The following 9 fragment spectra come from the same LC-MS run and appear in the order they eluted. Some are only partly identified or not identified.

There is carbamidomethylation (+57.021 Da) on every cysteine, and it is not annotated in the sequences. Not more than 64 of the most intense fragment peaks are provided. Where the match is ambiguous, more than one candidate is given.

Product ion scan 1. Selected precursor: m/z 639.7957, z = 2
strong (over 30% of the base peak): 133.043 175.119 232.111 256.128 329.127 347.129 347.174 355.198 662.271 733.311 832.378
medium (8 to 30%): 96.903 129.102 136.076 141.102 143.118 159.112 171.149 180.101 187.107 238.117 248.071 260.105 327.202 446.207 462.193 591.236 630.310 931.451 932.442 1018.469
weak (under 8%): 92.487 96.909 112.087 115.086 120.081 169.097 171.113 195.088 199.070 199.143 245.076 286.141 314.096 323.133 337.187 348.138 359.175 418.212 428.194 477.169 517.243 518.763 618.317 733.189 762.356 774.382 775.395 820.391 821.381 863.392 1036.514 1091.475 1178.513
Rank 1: VSCVVAAEDGDR via the M+1 peak
Confidence: confident, 99%
Formula: C50H84N16O21S
Calculated mass: 1276.5718 Da
What each peak is: [(112.087, "immonium R-NH3"), (133.043, "immonium C(cam)"), (143.118, "internal VA-CO"), (159.112, "a(2)"), (169.097, "b(2)-H2O"), (171.113, "internal VA"), (171.149, "internal VV-CO"), (175.119, "y(1)"), (187.107, "b(2)"), (199.143, "internal VV"), (232.111, "internal CV-CO"), (245.076, "internal ED"), (248.071, "internal SC"), (260.105, "internal CV"), (329.127, "b(3)-H2O"), (359.175, "internal CVV"), (418.212, "a(4)"), (428.194, "b(4)-H2O"), (446.207, "b(4)"), (462.193, "y(4)"), (591.236, "y(5)"), (662.271, "y(6)"), (733.311, "y(7)"), (832.378, "y(8)"), (931.451, "y(9)"), (1091.475, "y(10)"), (1178.513, "y(11)")]

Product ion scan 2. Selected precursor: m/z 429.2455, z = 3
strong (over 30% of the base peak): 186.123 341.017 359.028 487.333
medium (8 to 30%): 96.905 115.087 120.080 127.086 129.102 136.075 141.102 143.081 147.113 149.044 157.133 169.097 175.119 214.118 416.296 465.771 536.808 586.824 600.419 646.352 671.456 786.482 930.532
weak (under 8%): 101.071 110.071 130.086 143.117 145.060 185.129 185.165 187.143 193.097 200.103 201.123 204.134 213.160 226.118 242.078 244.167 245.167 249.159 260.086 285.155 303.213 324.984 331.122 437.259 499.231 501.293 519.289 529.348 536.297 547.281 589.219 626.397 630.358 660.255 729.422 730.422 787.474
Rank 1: NVAAGSN(deam)AIALKR
Confidence: confident, 99%
Formula: C54H96N18O18
Calculated mass: 1284.7150 Da
What each peak is: [(115.087, "internal AA-CO"), (143.081, "internal AA"), (145.060, "internal GS"), (157.133, "internal AI-CO"), (175.119, "y(1)"), (185.129, "internal AI"), (186.123, "a(2)"), (200.103, "internal AAG"), (214.118, "b(2)"), (242.078, "internal GSN(deam)-H2O"), (244.167, "y(4)++"), (260.086, "internal GSN(deam)"), (285.155, "b(3)"), (303.213, "y(2)"), (331.122, "internal AGSN(deam)"), (416.296, "y(3)"), (437.259, "y(8)++"), (465.771, "y(9)++"), (487.333, "y(4)"), (501.293, "y(10)++"), (536.808, "y(11)++"), (600.419, "y(5)"), (671.456, "y(6)"), (786.482, "y(7)"), (930.532, "y(9)")]

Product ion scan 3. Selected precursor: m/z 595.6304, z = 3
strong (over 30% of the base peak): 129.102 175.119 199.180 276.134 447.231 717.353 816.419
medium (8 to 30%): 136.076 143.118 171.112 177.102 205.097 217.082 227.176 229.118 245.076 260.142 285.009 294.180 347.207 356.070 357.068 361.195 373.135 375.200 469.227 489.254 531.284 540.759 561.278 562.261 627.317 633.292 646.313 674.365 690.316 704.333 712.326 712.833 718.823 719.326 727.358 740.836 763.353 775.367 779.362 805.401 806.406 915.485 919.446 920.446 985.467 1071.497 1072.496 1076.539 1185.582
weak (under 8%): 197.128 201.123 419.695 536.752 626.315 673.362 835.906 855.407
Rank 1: LLDEQLSEQTHQWR via the M+2 peak
Confidence: probable, 95%
Formula: C77H119N23O26
Calculated mass: 1781.8697 Da
What each peak is: [(175.119, "y(1)"), (199.180, "a(2)"), (227.176, "b(2)"), (361.195, "y(2)"), (373.135, "internal DEQ"), (419.695, "y(6)-NH3++"), (489.254, "y(3)"), (626.315, "y(4)"), (627.317, "y(4) isotope"), (712.326, "y(11)-H2O++"), (712.833, "y(11)-NH3++"), (727.358, "y(5)"), (855.407, "y(6)"), (1071.497, "y(8)"), (1072.496, "y(8) isotope")]

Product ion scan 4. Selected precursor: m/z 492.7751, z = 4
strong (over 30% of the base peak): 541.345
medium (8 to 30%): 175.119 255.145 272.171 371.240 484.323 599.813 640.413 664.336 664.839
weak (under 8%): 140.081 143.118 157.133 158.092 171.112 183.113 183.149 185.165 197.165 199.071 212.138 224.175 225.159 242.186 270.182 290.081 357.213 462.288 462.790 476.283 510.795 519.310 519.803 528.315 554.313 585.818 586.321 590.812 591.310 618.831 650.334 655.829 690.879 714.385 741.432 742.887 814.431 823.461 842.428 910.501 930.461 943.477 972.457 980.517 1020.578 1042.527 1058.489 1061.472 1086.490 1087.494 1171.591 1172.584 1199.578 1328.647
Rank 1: KLDEVRPISCQ(deam)VGIVPR via the M+1 peak
Confidence: probable, 90%
Formula: C85H147N25O26S
Calculated mass: 1966.0670 Da
What each peak is: [(143.118, "internal GI-CO"), (158.092, "y(1)-NH3"), (171.112, "internal GI"), (175.119, "y(1)"), (224.175, "b(2)-H2O"), (225.159, "b(2)-NH3"), (242.186, "b(2)"), (255.145, "y(2)-NH3"), (270.182, "internal VGI"), (272.171, "y(2)"), (290.081, "internal CQ(deam)"), (357.213, "b(3)"), (371.240, "y(3)"), (476.283, "b(8)++"), (484.323, "y(4)"), (510.795, "b(9)-H2O++"), (519.803, "b(9)++"), (541.345, "y(5)"), (590.812, "b(10)-H2O++"), (591.310, "b(10)-H2O++ isotope"), (599.813, "b(10)++"), (640.413, "y(6)"), (655.829, "b(11)-NH3++"), (664.336, "b(11)++"), (664.839, "b(11)++ isotope"), (741.432, "b(6)"), (1020.578, "b(9)-H2O")]

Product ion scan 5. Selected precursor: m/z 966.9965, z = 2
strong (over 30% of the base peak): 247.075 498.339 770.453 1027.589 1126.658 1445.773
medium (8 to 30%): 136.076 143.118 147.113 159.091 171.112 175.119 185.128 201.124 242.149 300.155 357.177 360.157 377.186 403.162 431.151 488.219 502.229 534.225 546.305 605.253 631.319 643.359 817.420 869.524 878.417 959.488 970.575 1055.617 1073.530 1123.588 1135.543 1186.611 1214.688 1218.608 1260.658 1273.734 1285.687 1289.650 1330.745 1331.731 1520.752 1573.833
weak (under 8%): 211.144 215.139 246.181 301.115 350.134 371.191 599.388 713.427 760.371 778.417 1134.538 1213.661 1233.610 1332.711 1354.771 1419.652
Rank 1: MDIQN(deam)GFVGTVGNTPLIR
Confidence: probable, 90%
Formula: C84H137N23O27S
Calculated mass: 1931.9775 Da
What each peak is: [(175.119, "y(1)"), (201.124, "internal TV"), (211.144, "internal PL"), (242.149, "internal IQ"), (247.075, "b(2)"), (301.115, "internal QN(deam)G"), (357.177, "internal DIQ"), (360.157, "b(3)"), (488.219, "b(4)"), (498.339, "y(4)"), (599.388, "y(5)"), (713.427, "y(6)"), (770.453, "y(7)"), (778.417, "y(15)-H2O++"), (869.524, "y(8)"), (970.575, "y(9)"), (1027.589, "y(10)"), (1126.658, "y(11)"), (1273.734, "y(12)"), (1330.745, "y(13)"), (1445.773, "y(14)"), (1573.833, "y(15)")]

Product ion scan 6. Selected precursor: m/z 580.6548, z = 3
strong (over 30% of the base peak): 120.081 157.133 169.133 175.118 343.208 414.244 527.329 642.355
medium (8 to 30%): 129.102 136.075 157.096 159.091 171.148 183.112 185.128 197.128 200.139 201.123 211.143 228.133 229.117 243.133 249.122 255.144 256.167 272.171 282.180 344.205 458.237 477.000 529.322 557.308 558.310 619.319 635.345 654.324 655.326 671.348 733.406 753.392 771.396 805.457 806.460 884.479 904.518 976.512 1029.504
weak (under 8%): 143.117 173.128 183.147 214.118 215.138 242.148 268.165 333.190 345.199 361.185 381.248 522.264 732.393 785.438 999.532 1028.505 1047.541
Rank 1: IAPVFGGVNLEDIAAPR via the M+1 peak
Confidence: confident, 98%
Formula: C79H127N21O23
Calculated mass: 1737.9414 Da
What each peak is: [(120.081, "immonium F"), (129.102, "internal GV-CO"), (157.096, "internal GV"), (157.133, "a(2)"), (169.133, "internal PV-CO"), (175.118, "y(1)"), (185.128, "b(2)"), (197.128, "internal PV"), (200.139, "internal NL-CO"), (201.123, "internal DI-CO"), (214.118, "internal VN"), (215.138, "internal LE-CO"), (228.133, "internal NL"), (229.117, "internal DI"), (243.133, "internal LE"), (255.144, "y(2)-NH3"), (256.167, "internal IAA"), (268.165, "internal APV"), (272.171, "y(2)"), (282.180, "b(3)"), (343.208, "y(3)"), (361.185, "internal VFGG"), (381.248, "b(4)"), (414.244, "y(4)"), (458.237, "internal PVFGG"), (527.329, "y(5)"), (557.308, "internal PVFGGV"), (558.310, "internal PVFGGV isotope"), (642.355, "b(7)"), (753.392, "y(7)-H2O"), (771.396, "y(7)"), (884.479, "y(8)")]

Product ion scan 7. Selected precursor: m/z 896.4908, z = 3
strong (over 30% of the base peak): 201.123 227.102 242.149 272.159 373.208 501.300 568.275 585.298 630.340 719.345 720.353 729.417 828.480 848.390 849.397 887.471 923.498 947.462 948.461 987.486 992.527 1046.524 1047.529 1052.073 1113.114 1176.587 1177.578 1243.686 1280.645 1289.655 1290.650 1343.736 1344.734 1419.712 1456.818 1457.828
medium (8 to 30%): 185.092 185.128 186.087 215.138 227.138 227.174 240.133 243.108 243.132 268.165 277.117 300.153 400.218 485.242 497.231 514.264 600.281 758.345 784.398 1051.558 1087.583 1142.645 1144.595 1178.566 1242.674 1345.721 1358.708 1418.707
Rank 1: SAIQNAGSIAGM(ox)ILTTEALVVEKPEK via the M+1 peak
Confidence: probable, 90%
Formula: C116H200N30O40S
Calculated mass: 2685.4259 Da
What each peak is: [(242.149, "y(4)-H2O++"), (243.108, "internal NAG"), (272.159, "b(3)"), (373.208, "y(3)"), (400.218, "b(4)"), (497.231, "b(5)-NH3"), (501.300, "y(4)"), (514.264, "b(5)"), (568.275, "b(6)-NH3"), (585.298, "b(6)"), (630.340, "y(5)"), (729.417, "y(6)"), (828.480, "y(7)"), (887.471, "y(16)++"), (1051.558, "y(20)++"), (1242.674, "y(11)"), (1243.686, "y(11) isotope"), (1343.736, "y(12)"), (1344.734, "y(12) isotope"), (1456.818, "y(13)"), (1457.828, "y(13) isotope")]

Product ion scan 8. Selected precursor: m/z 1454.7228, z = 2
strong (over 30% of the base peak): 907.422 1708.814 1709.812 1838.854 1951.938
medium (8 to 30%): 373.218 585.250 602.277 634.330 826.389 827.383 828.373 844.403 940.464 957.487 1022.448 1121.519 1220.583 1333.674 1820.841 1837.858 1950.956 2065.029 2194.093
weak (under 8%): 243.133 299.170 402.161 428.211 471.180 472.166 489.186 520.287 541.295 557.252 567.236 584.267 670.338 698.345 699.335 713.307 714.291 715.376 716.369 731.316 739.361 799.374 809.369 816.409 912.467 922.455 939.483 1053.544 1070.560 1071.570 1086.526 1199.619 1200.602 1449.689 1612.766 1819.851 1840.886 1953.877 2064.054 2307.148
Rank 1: LSSENALEIIEPYDIVVDGTDNFPTR via the M+1 peak
Confidence: probable, 90%
Could also be: LSSENAELIIEPYDIVVDGTDNFPTR via the M+1 peak - unlikely, 5%
These differ by one swap of neighbours.
Formula: C128H199N31O46
Calculated mass: 2906.4185 Da
What each peak is (best match): [(243.133, "internal LE"), (299.170, "internal NAL"), (373.218, "y(3)"), (402.161, "internal SENA"), (428.211, "internal ENAL"), (520.287, "y(4)"), (584.267, "b(6)-H2O"), (585.250, "b(6)-NH3"), (602.277, "b(6)"), (634.330, "y(5)"), (816.409, "a(8)"), (826.389, "b(8)-H2O"), (827.383, "b(8)-NH3"), (844.403, "b(8)"), (907.422, "y(8)"), (939.483, "b(9)-H2O"), (940.464, "b(9)-NH3"), (957.487, "b(9)"), (1022.448, "y(9)"), (1053.544, "b(10)-NH3"), (1070.560, "b(10)"), (1071.570, "b(10) isotope"), (1121.519, "y(10)"), (1199.619, "b(11)"), (1220.583, "y(11)"), (1333.674, "y(12)"), (1708.814, "y(15)"), (1709.812, "y(15) isotope"), (1819.851, "y(16)-H2O"), (1820.841, "y(16)-NH3"), (1837.858, "y(16)"), (1838.854, "y(16) isotope"), (1950.956, "y(17)")]

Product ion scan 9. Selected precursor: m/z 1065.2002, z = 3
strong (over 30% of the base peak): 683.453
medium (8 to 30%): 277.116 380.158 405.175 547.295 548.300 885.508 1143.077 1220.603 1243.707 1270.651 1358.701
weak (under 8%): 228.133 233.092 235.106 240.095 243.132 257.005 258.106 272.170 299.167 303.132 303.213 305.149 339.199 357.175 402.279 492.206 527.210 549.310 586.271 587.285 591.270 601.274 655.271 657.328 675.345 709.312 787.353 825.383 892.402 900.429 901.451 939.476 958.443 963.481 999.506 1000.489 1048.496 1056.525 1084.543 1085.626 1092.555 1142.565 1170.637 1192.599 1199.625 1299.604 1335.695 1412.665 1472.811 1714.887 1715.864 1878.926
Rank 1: no confident match

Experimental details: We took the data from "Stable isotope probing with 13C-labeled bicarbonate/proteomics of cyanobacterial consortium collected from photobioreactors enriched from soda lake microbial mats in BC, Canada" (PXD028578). Recorded for this sample: organism: cyanobacterial consortium (Candidatus Phormidium alkaliphilum with heterotrophic bacteria); material: cell pellet; treatment: 13C-bicarbonate (2% 13C); setting: stirred photobioreactor, 16:8 h light:dark. Protease for the digest: trypsin. Which instrument and fragmentation? Q Exactive and HCD.